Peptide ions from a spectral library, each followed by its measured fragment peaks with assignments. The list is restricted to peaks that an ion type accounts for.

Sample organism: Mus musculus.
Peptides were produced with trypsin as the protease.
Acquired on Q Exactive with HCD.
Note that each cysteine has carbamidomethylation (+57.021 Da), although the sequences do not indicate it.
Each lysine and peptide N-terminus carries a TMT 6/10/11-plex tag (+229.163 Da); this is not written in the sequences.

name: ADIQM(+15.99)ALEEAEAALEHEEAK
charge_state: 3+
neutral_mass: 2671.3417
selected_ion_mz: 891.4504
mz: [102.056, 110.072, 157.134, 183.077, 185.129, 201.087, 230.170, 239.113, 241.082, 243.134, 249.098, 259.093, 267.109, 272.125, 301.208, 312.119, 330.130, 372.177, 376.276, 416.234, 421.732, 447.313, 477.249, 529.319, 558.346, 576.356, 657.377, 687.384, 705.398, 740.414, 804.414, 811.452, 842.458, 875.449, 924.537, 953.491, 971.502, 988.533, 1053.578, 1084.585, 1117.578, 1155.621, 1182.620, 1226.660]
intensity: [14, 60, 12, 12, 11, 24, 100, 9, 13, 22, 28, 30, 33, 14, 17, 14, 17, 13, 90, 72, 49, 93, 10, 37, 16, 90, 75, 13, 80, 27, 19, 43, 62, 53, 28, 15, 33, 30, 19, 18, 9, 14, 10, 10]
label: ["imm. E", "imm. H", "int. AL-CO", "int. EA-H2O", "int. AL", "int. EA", "cleaved tag", "int. EH-CO", "int. EE-H2O", "int. LE", "int. EH-H2O", "int. EE", "int. EH", "int. AEA", "b1", "int. EEA-H2O", "int. EEA", "int. LEE", "y1", "b2", "y5++", "y2", "y6-H2O++", "b3", "y3-H2O", "y3", "b4", "y4-H2O", "y4", "b5-CH4SO", "b5", "b6-CH4SO", "y5", "b6", "b7-CH4SO", "y6-H2O", "y6", "b7", "b8-CH4SO", "y7", "b8", "y8", "b9-CH4SO", "y9"]
Posterior probability: 90%

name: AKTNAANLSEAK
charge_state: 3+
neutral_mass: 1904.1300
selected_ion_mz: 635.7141
mz: [230.170, 273.212, 301.207, 376.276, 380.259, 447.312, 508.313, 558.345, 576.356, 621.876, 629.711, 656.387, 663.387, 665.392, 890.514]
intensity: [100, 9, 9, 53, 11, 76, 32, 8, 25, 34, 7, 17, 64, 22, 19]
label: ["cleaved tag", "a1", "b1", "y1", "b3++", "y2", "b6++", "y3-H2O", "y3", "b8++", "parent-H2O+++", "b9-H2O++", "y4", "b9++", "y6"]
Posterior probability: 98%

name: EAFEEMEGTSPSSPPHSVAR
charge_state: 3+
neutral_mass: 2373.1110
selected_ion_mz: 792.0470
mz: [102.056, 104.053, 110.072, 120.081, 141.066, 157.098, 158.093, 159.077, 167.082, 169.061, 175.119, 185.093, 187.072, 230.170, 235.119, 243.080, 246.156, 261.091, 276.157, 285.162, 331.219, 333.688, 345.225, 359.213, 382.215, 402.255, 416.726, 425.732, 430.251, 432.257, 517.774, 518.274, 549.325, 569.317, 577.319, 666.368, 678.366, 706.362, 746.401, 763.421, 807.412, 835.404, 850.453, 937.487, 966.445, 1034.539, 1095.485, 1121.573, 1152.509]
intensity: [22, 30, 16, 5, 7, 17, 5, 6, 21, 13, 22, 14, 6, 30, 11, 5, 11, 13, 5, 14, 7, 10, 6, 19, 34, 6, 9, 5, 25, 23, 5, 9, 8, 16, 36, 39, 6, 45, 6, 46, 10, 100, 16, 20, 32, 51, 14, 8, 6]
label: ["imm. E", "imm. M", "imm. H", "imm. F", "int. GT-H2O", "int. SP-CO", "y1-NH3", "int. GT", "int. SP-H2O", "int. EG-H2O", "y1", "int. SP", "int. EG", "cleaved tag", "int. PH", "int. EM-H2O", "y2", "int. EM", "y5-H2O++", "y5++", "a1", "y6++", "y3", "b1", "y7++", "a2", "y8-H2O++", "y8++", "b2", "y4", "y10++", "int. PPHSV", "a3", "y5", "b3", "y6", "a4", "b4", "y7-NH3", "y7", "a5", "b5", "y8", "y9", "b6", "y10", "b7", "y11", "b8"]
Posterior probability: 99%

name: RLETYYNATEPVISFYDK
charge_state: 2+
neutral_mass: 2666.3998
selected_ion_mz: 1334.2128
mz: [136.076, 169.134, 197.129, 230.171, 359.250, 376.276, 386.272, 491.305, 600.406, 611.372, 628.398, 654.367, 662.349, 712.422, 801.435, 875.487, 888.464, 1001.552, 1197.673, 1198.679, 1325.695, 1442.742, 1470.736]
intensity: [4, 3, 4, 67, 3, 100, 10, 15, 3, 7, 7, 10, 2, 4, 9, 7, 11, 3, 9, 12, 4, 3, 3]
label: ["imm. Y", "int. PV-CO", "int. PV", "cleaved tag", "y1-NH3", "y1", "b1", "y2", "a3", "b3-NH3", "b3", "y3", "b9-H2O++", "b4-NH3", "y4", "b5-NH3", "y5", "y6", "y8", "y8 13C", "parent-NH3++", "a10", "b10"]
Posterior probability: 99%